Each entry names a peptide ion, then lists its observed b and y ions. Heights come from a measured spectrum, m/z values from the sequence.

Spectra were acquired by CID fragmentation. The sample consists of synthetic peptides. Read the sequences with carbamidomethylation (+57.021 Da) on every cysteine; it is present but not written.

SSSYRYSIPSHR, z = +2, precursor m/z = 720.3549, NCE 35
262.103 (1%)[b3] 312.178 (5%)[y2] 372.669 (2%)[b6++] 399.210 (3%)[y3] 425.167 (2%)[b4]
496.263 (100%)[y4] 508.275 (2%)[y8++] 521.254 (2%)[b9++] 564.770 (5%)[b10++] 581.268 (26%)[b5]
589.807 (9%)[y9++] 609.347 (18%)[y5] 633.323 (7%)[y10++] 676.839 (6%)[y11++] 696.379 (61%)[y6]
744.331 (6%)[b6] 831.363 (14%)[b7] 859.442 (50%)[y7] 944.447 (77%)[b8] 1041.500 (5%)[b9]
1128.532 (16%)[b10] 1265.591 (87%)[b11]

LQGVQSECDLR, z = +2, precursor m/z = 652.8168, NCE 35
242.150 (27%)[b2] 288.203 (32%)[y2] 299.171 (12%)[b3] 398.240 (20%)[b4] 403.230 (4%)[y3]
454.201 (2%)[y7++] 526.298 (10%)[b5] 532.245 (3%)[y9++] 563.261 (14%)[y4] 596.275 (15%)[y10++]
613.330 (2%)[b6] 692.303 (13%)[y5] 742.373 (5%)[b7] 779.335 (41%)[y6] 902.404 (1%)[b8]
907.394 (69%)[y7] 1006.462 (9%)[y8] 1017.431 (31%)[b9] 1063.484 (100%)[y9] 1130.515 (6%)[b10]

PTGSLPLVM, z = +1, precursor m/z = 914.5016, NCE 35
343.161 (4%)[b4] 456.245 (25%)[b5] 459.264 (73%)[y4] 553.298 (4%)[b6] 572.348 (7%)[y5]
666.382 (20%)[b7] 716.401 (1%)[y7] 765.451 (100%)[b8] 817.449 (2%)[y8]

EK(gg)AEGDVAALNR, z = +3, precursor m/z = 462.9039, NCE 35
175.119 (2%)[y1] 201.627 (2%)[y3++] 237.145 (9%)[y4++] 272.664 (29%)[y5++] 286.637 (1%)[b4++]
289.162 (28%)[y2] 322.198 (9%)[y6++] 372.188 (4%)[b2] 372.662 (5%)[b6++] 402.246 (81%)[y3]
408.222 (23%)[y8++] 422.196 (58%)[b7++] 443.225 (19%)[b3] 473.283 (100%)[y4] 493.233 (76%)[b9++]
508.262 (2%)[y10++] 544.320 (73%)[y5] 549.775 (27%)[b10++] 572.267 (3%)[b4] 606.796 (3%)[b11++]
629.289 (2%)[b5] 643.389 (2%)[y6] 744.316 (16%)[b6] 815.437 (4%)[y8] 843.384 (16%)[b7]
914.421 (4%)[b8] 985.458 (2%)[b9]

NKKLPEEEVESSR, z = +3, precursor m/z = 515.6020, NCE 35
175.119 (1%)[y1] 262.151 (5%)[y2] 289.151 (10%)[y5++] 291.192 (1%)[b5++] 349.183 (28%)[y3]
353.672 (3%)[y6++] 355.713 (11%)[b6++] 371.240 (2%)[b3] 418.193 (4%)[y7++] 420.235 (21%)[b7++]
478.226 (79%)[y4] 484.756 (85%)[b8++] 531.241 (16%)[y9++] 534.290 (100%)[b9++] 577.294 (31%)[y5]
587.783 (2%)[y10++] 598.812 (20%)[b10++] 642.328 (6%)[b11++] 651.830 (1%)[y11++] 685.844 (1%)[b12++]
706.337 (12%)[y6] 710.420 (9%)[b6] 715.878 (3%)[y12++] 835.379 (4%)[y7] 839.462 (6%)[b7]
968.505 (7%)[b8]

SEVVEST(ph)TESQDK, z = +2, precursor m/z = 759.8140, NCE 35
217.082 (18%)[b2] 262.140 (23%)[y2] 316.150 (69%)[b3] 354.164 (3%)[y6++] 390.198 (15%)[y3]
415.219 (44%)[b4] 477.230 (92%)[y4] 488.187 (3%)[y8++] 544.261 (45%)[b5] 552.708 (2%)[y9++]
602.242 (16%)[y10++] 606.273 (49%)[y5] 631.293 (26%)[b6] 651.777 (71%)[y11++] 707.321 (45%)[y6]
716.298 (14%)[y12++] 888.335 (34%)[y7] 913.355 (9%)[b8] 975.367 (100%)[y8] 1042.398 (28%)[b9]
1104.409 (53%)[y9] 1129.430 (4%)[b10] 1203.478 (81%)[y10] 1257.488 (20%)[b11] 1302.546 (8%)[y11]
1372.515 (14%)[b12]

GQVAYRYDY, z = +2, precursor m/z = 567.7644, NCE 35
182.081 (6%)[y1] 186.087 (28%)[b2] 285.156 (31%)[b3] 297.108 (9%)[y2] 356.193 (17%)[b4]
419.714 (1%)[b7++] 425.690 (2%)[y6++] 460.171 (10%)[y3] 475.224 (15%)[y7++] 477.227 (21%)[b8++]
519.256 (18%)[b5] 539.254 (7%)[y8++] 616.273 (20%)[y4] 675.357 (17%)[b6] 779.336 (58%)[y5]
838.421 (16%)[b7] 850.373 (100%)[y6] 949.441 (62%)[y7] 953.448 (30%)[b8]

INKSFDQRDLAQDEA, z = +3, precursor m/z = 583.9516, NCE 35
219.098 (2%)[y2] 228.134 (1%)[b2] 334.124 (4%)[y3] 353.182 (2%)[b6++] 356.229 (2%)[b3]
462.183 (4%)[y4] 495.262 (15%)[b8++] 523.249 (4%)[y9++] 533.220 (7%)[y5] 552.775 (10%)[b9++]
609.317 (15%)[b10++] 644.836 (34%)[b11++] 646.304 (7%)[y6] 654.297 (2%)[y11++] 697.813 (2%)[y12++]
705.357 (4%)[b6] 708.865 (80%)[b12++] 761.331 (4%)[y7] 766.379 (67%)[b13++] 818.882 (3%)[y14++]
830.900 (100%)[b14++]

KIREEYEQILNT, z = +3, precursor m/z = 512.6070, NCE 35
234.108 (7%)[y2] 328.690 (9%)[b5++] 474.743 (5%)[b7++] 538.772 (9%)[b8++] 595.314 (45%)[b9++]
651.856 (86%)[b10++] 708.878 (100%)[b11++]

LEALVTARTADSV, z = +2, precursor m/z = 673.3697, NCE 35
205.118 (5%)[y2] 243.134 (9%)[b2] 314.171 (21%)[b3] 320.145 (12%)[y3] 360.188 (1%)[y7++]
391.182 (3%)[y4] 410.712 (3%)[y8++] 427.255 (23%)[b4] 460.246 (5%)[y9++] 478.282 (3%)[b9++]
492.230 (18%)[y5] 513.801 (9%)[b10++] 516.788 (5%)[y10++] 526.324 (37%)[b5] 552.306 (8%)[y11++]
571.314 (27%)[b11++] 614.830 (100%)[b12++] 616.828 (45%)[y12++] 627.371 (22%)[b6] 648.331 (25%)[y6]
698.408 (9%)[b7] 719.368 (29%)[y7] 820.416 (85%)[y8] 854.509 (25%)[b8] 919.484 (42%)[y9]
955.557 (11%)[b9] 1026.594 (46%)[b10] 1032.568 (11%)[y10] 1103.605 (18%)[y11] 1141.621 (26%)[b11]
1228.653 (1%)[b12]

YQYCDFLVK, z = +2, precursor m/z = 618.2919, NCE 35
246.181 (2%)[y2] 292.129 (30%)[b2] 359.265 (1%)[y3] 455.193 (5%)[b3] 472.731 (1%)[y7++]
506.334 (5%)[y4] 536.760 (5%)[y8++] 730.250 (3%)[b5] 781.391 (15%)[y6] 877.319 (1%)[b6]
944.455 (100%)[y7] 990.403 (2%)[b7] 1072.513 (1%)[y8] 1089.471 (6%)[b8]

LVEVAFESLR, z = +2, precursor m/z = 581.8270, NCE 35
175.119 (2%)[y1] 213.160 (23%)[b2] 288.203 (7%)[y2] 342.202 (25%)[b3] 361.695 (1%)[y6++]
375.235 (22%)[y3] 441.271 (24%)[b4] 475.751 (15%)[y8++] 504.278 (30%)[y4] 512.308 (40%)[b5]
525.285 (2%)[y9++] 651.346 (80%)[y5] 659.376 (15%)[b6] 722.383 (80%)[y6] 788.419 (14%)[b7]
821.452 (46%)[y7] 875.451 (7%)[b8] 950.494 (100%)[y8] 988.535 (4%)[b9] 1049.563 (2%)[y9]

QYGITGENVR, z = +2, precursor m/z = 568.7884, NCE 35
292.129 (7%)[b2] 388.230 (10%)[y3] 462.235 (10%)[b4] 517.273 (3%)[y4] 574.294 (20%)[y5]
675.342 (100%)[y6] 845.448 (23%)[y8]

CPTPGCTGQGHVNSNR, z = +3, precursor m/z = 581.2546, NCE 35
188.601 (2%)[y3++] 245.622 (1%)[y4++] 258.091 (8%)[b2] 359.138 (17%)[b3] 363.686 (3%)[y6++]
392.196 (3%)[y7++] 456.191 (2%)[b4] 484.736 (3%)[y9++] 490.237 (12%)[y4] 513.213 (2%)[b5]
535.260 (8%)[y10++] 589.305 (9%)[y5] 615.276 (9%)[y11++] 626.763 (3%)[b12++] 643.786 (17%)[y12++]
683.785 (10%)[b13++] 692.313 (100%)[y13++] 726.364 (4%)[y6] 727.301 (1%)[b14++] 742.837 (27%)[y14++]
774.291 (4%)[b7] 783.386 (4%)[y7] 784.322 (1%)[b15++] 791.363 (2%)[y15++] 831.312 (9%)[b8]
1016.392 (1%)[b10]